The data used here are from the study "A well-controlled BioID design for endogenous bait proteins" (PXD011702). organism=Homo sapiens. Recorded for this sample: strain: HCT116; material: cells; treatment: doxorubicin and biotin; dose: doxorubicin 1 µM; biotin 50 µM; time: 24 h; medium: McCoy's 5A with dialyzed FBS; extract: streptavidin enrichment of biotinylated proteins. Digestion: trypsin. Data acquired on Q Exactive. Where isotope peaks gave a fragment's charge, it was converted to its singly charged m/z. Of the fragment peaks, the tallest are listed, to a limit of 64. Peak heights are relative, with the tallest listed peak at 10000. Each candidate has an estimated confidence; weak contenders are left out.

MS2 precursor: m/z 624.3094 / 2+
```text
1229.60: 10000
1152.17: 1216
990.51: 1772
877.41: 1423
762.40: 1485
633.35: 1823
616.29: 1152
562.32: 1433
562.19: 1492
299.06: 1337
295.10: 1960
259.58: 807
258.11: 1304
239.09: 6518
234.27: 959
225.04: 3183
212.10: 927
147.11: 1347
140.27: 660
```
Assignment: QELDEANSTIK (prob. 99%)
Modifications: none | Chemical formula: C51H86N14O22 | Calculated monoisotopic mass: 1246.6041 Da | Matched intensity: 26% | Cleavages seen: 6 of 10 | From protein: RING finger protein unkempt homolog (UNK, Q9C0B0)
Assignments: 633.35 = y6, 990.51 = y9, 762.40 = y7, 562.32 = y5, 877.41 = y8, 147.11 = y1, 258.11 = b2